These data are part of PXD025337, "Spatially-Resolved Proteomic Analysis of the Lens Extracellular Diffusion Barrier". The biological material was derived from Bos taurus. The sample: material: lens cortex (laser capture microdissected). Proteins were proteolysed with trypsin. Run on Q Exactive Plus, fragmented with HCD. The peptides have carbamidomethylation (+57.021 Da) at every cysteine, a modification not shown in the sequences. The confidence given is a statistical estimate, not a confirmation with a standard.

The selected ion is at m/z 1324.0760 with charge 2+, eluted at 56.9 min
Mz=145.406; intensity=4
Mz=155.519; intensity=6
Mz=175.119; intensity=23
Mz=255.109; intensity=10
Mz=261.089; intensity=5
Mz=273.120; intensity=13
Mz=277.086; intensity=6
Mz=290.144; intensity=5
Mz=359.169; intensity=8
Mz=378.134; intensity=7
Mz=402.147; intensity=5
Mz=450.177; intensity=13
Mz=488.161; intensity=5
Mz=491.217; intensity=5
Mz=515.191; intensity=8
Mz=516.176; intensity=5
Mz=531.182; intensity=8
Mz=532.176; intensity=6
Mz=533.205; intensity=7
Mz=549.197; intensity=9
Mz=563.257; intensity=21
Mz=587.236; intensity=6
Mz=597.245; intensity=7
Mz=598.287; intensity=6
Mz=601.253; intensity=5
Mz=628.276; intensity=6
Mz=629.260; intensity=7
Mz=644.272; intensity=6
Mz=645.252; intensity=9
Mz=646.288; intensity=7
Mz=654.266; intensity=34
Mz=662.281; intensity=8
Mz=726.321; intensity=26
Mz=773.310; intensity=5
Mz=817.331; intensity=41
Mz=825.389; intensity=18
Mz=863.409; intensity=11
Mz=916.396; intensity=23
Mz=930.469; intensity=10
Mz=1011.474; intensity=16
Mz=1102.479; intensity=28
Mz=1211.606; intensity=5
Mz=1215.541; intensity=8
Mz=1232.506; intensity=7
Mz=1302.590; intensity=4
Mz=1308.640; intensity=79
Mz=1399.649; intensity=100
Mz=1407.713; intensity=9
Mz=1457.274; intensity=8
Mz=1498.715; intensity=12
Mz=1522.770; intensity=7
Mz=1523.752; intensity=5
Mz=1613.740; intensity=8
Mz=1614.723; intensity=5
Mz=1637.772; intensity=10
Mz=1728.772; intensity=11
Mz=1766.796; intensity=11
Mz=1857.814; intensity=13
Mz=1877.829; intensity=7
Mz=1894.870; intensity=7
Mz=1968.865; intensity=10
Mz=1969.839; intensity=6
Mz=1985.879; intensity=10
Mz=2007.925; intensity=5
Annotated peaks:
y1 175.119
b3-H2O 255.109
b3 273.120
internal M(ox)E 277.086
y2 290.144
internal TM(ox)E 378.134
b4-H2O 402.147
y3 450.177
internal QEDD 488.161
internal TM(ox)EI 491.217
b5-H2O 531.182
b5-NH3 532.176
b5 549.197
y4 597.245
b6-CH4SO 598.287
b6-H2O 644.272
b6-NH3 645.252
y5 654.266
b6 662.281
b7-NH3 773.310
y6 817.331
y7 916.396
y8 1102.479
y10 1302.590
y11 1399.649
y12 1498.715
y13 1613.740
y14 1728.772
y15 1857.814
y16 1985.879
Peptide: GNTM(ox)EIQEDDVPSLWVYGFCDR
Estimated probability: 99%
Mods: oxidation on M4
Chemical formula: C114H167N29O40S2
Monoisotopic mass: 2646.1367 Da
Bonds covered: 17 of 21
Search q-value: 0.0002
Taxon: Bos taurus
Order taken from the database: G1-T3, M4-E5, S13-L14